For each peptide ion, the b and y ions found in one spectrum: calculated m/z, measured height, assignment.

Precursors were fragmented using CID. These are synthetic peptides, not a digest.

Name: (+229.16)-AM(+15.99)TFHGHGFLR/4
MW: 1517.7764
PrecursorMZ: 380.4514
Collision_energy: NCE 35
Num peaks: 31
175.119 8 y1+
218.139 5 y3++
229.463 6 y6+++
246.650 13 y4++
275.149 28 y7+++
288.203 59 y2+
301.207 18 b1+
315.180 7 y5++
324.172 12 y8+++
343.690 73 y6++
357.854 16 y9+++
362.178 18 b8+++
411.201 5 b9+++
412.220 100 y7++
417.212 6 b5++
435.271 16 y3+
445.723 4 b6++
448.243 12 b2+
448.896 7 b10+++
485.754 26 y8++
492.293 42 y4+
514.253 28 b7++
536.278 21 y9++
542.763 15 b8++
549.290 26 b3+
609.795 1 y10++
616.298 2 b9++
629.352 10 y5+
686.373 9 y6+
696.359 4 b4+
890.439 1 b6+

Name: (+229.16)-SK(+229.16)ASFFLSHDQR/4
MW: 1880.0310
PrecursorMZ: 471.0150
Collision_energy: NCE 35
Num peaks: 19
278.135 5 y4++
303.178 36 y2+
321.651 5 y5++
373.252 1 b3++
378.193 2 y6++
403.200 1 y10+++
416.768 6 b4++
418.204 6 y3+
451.728 5 y7++
488.619 2 b9+++
490.302 29 b5++
526.961 100 b10+++
555.263 9 y4+
563.837 31 b6++
569.647 3 b11+++
620.379 15 b7++
642.295 13 y5+
663.895 19 b8++
755.379 2 y6+

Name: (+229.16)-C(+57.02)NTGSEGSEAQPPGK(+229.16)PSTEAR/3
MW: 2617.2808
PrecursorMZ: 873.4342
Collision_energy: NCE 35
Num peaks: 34
246.156 2 y2+
390.201 2 b1+
476.246 1 y4+
504.244 4 b2+
509.298 2 y7++
537.809 8 y8++
563.278 1 y5+
586.335 10 y9++
605.291 11 b3+
634.862 100 y10++
660.331 20 y6+
662.313 10 b4+
698.891 2 y11++
734.409 23 y12++
749.345 11 b5+
798.931 4 y13++
842.447 8 y14++
878.388 7 b6+
935.409 7 b7+
978.995 2 y17++
979.986 23 b15++
1007.506 4 y18++
1017.589 2 y7+
1022.441 6 b8+
1058.029 3 y19++
1074.610 4 y8+
1115.051 5 y20++
1151.484 16 b9+
1171.663 20 y9+
1187.073 30 b19++
1222.521 26 b10+
1268.716 56 y10+
1350.579 45 b11+
1396.775 1 y11+

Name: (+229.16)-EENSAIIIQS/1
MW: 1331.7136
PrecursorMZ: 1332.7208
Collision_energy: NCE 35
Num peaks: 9
488.255 5 b2+
602.298 5 b3+
689.330 10 b4+
760.367 34 b5+
845.473 8 y8+
873.452 72 b6+
986.536 100 b7+
1099.620 88 b8+
1227.678 58 b9+

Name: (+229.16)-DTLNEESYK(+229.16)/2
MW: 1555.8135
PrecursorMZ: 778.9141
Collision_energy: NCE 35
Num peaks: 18
345.197 67 b1+
376.276 81 y1+
378.210 3 y4++
446.245 44 b2+
539.339 44 y2+
556.295 3 y7++
559.329 39 b3+
626.371 100 y3+
673.372 67 b4+
755.414 81 y4+
802.414 56 b5+
884.456 36 y5+
931.457 56 b6+
998.499 50 y6+
1018.489 22 b7+
1111.583 17 y7+
1181.552 8 b8+
1212.631 25 y8+

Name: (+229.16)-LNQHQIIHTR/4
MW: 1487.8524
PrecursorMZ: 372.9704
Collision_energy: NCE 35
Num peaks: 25
175.119 6 y1+
207.116 21 y3++
213.803 4 y5+++
263.658 4 y4++
276.167 45 y2+
302.175 34 y7+++
320.200 6 y5++
343.254 17 b1+
344.861 9 y8+++
361.711 30 b4++
384.230 9 y6++
405.238 28 b8+++
413.226 92 y3+
425.740 74 b5++
438.921 9 b9+++
452.759 43 y7++
457.297 36 b2+
482.282 100 b6++
516.789 4 y8++
526.310 17 y4+
538.824 43 b7++
585.356 30 b3+
639.394 6 y5+
722.415 4 b4+
767.452 4 y6+

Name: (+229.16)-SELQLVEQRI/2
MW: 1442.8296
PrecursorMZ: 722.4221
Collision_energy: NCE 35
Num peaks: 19
288.203 2 y2+
317.202 7 b1+
379.232 4 y6++
416.262 69 y3+
446.245 34 b2+
545.304 12 y4+
559.329 18 b3+
564.325 1 y9++
644.373 20 y5+
656.875 76 b9++
687.387 44 b4+
757.457 16 y6+
800.472 55 b5+
885.515 19 y7+
899.540 64 b6+
998.599 32 y8+
1028.583 100 b7+
1127.642 13 y9+
1156.641 10 b8+

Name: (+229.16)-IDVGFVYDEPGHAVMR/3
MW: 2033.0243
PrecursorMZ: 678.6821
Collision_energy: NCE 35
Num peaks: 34
306.159 6 y2+
307.166 14 y5++
335.676 6 y6++
343.254 1 b1+
384.203 44 y7++
405.228 11 y3+
448.724 8 y8++
458.281 13 b2+
476.265 26 y4+
506.237 6 y9++
557.350 5 b3+
587.769 24 y10++
613.324 12 y5+
614.371 29 b4+
637.303 11 y11++
670.345 26 y6+
710.838 2 y12++
739.348 4 y13++
761.440 70 b5+
767.398 100 y7+
779.891 12 b12++
788.882 3 y14++
815.409 11 b13++
846.396 5 y15++
860.508 71 b6+
864.943 12 b14++
896.441 16 y8+
930.464 11 b15++
1011.468 20 y9+
1023.571 14 b7+
1138.598 21 b8+
1174.531 14 y10+
1267.641 21 b9+
1273.599 1 y11+

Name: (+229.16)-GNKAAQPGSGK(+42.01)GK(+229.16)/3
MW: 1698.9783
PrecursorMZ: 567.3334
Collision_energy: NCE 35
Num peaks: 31
300.687 1 b4++
302.205 2 y3++
330.716 2 y4++
336.206 5 b5++
374.232 3 y5++
376.276 5 y1+
400.235 20 b6++
401.235 1 b2+
402.742 2 y6++
433.297 34 y2+
448.761 3 b7++
451.269 100 y7++
477.272 4 b8++
515.298 12 y8++
520.788 10 b9++
529.330 4 b3+
549.299 13 b10++
550.817 7 y9++
600.367 4 b4+
603.403 7 y3+
634.351 18 b11++
650.383 1 y11++
660.424 13 y4+
662.862 3 b12++
671.404 11 b5+
747.456 5 y5+
799.462 59 b6+
804.478 4 y6+
896.515 2 b7+
901.530 32 y7+
1029.589 1 y8+

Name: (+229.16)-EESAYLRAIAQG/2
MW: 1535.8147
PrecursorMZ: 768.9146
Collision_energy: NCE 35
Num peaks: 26
275.135 2 y3+
359.213 27 b1+
446.256 1 y8++
459.256 1 y5+
481.775 1 y9++
488.255 36 b2+
525.291 5 y10++
539.790 48 b7++
575.287 42 b3+
589.812 2 y11++
615.357 13 y6+
631.851 28 b9++
646.325 36 b4+
667.369 42 b10++
728.441 18 y7+
731.399 100 b11++
809.388 56 b5+
891.505 20 y8+
922.472 27 b6+
962.542 19 y9+
1049.574 54 y10+
1078.573 4 b7+
1149.610 3 b8+
1178.616 32 y11+
1262.694 7 b9+
1333.731 6 b10+

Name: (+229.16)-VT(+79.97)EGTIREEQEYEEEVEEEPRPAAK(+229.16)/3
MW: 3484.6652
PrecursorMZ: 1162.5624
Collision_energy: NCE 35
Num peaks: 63
329.239 2 b1+
376.276 11 y1+
386.256 3 y5++
434.782 100 y6++
447.313 6 y2+
499.303 19 y7++
510.253 5 b2+
518.350 4 y3+
533.778 2 b7++
563.825 28 y8++
598.300 3 b8++
615.403 32 y4+
628.346 4 y9++
639.295 9 b3+
662.821 2 b9++
677.880 39 y10++
696.317 2 b4+
726.850 3 b10++
742.401 26 y11++
771.504 5 y5+
791.372 3 b11++
806.923 24 y12++
868.557 73 y6+
871.444 48 y13++
872.903 4 b12++
910.448 4 b6+
937.425 9 b13++
952.976 49 y14++
997.599 20 y7+
1001.946 31 b14++
1017.497 32 y15++
1066.550 16 b7+
1081.526 43 y16++
1116.001 87 b16++
1126.642 27 y8+
1146.047 16 y17++
1180.523 7 b17++
1195.592 19 b8+
1210.569 18 y18++
1245.044 10 b18++
1255.684 15 y9+
1288.619 25 y19++
1309.565 20 b19++
1324.635 13 b9+
1345.161 10 y20++
1354.753 13 y10+
1358.092 3 b20++
1395.685 11 y21++
1424.196 42 y22++
1436.142 6 b21++
1452.693 4 b10+
1483.795 14 y11+
1484.669 8 b22++
1488.717 81 y23++
1520.187 3 b23++
1555.706 3 b24++
1579.224 2 y24++
1581.736 8 b11+
1612.838 5 y12+
1741.881 3 y13+
1744.799 1 b12+
1873.842 3 b13+
1904.944 7 y14+

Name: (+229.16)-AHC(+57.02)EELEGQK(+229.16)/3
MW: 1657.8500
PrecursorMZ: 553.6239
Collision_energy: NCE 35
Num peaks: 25
252.671 1 y2++
299.652 3 b3++
301.207 3 b1+
345.703 6 y4++
364.173 15 b4++
376.276 51 y1+
402.245 6 y5++
428.695 65 b5++
438.266 23 b2+
466.766 6 y6++
485.237 100 b6++
504.334 34 y2+
531.287 99 y7++
561.356 66 y3+
578.269 34 b8++
598.297 6 b3+
611.303 4 y8++
642.298 32 b9++
679.832 4 y9++
690.398 34 y4+
727.339 8 b4+
803.482 8 y5+
856.382 13 b5+
932.525 8 y6+
969.466 6 b6+

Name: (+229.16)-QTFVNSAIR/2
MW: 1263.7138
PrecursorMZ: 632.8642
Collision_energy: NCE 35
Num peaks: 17
288.203 3 y2+
330.195 19 y6++
358.229 39 b1+
359.240 5 y3+
446.272 7 y4+
454.253 17 y8++
459.276 16 b2+
560.315 12 y5+
606.345 32 b3+
659.383 15 y6+
705.413 35 b4+
806.452 32 y7+
819.456 21 b5+
906.488 19 b6+
907.500 100 y8+
977.525 64 b7+
1090.609 54 b8+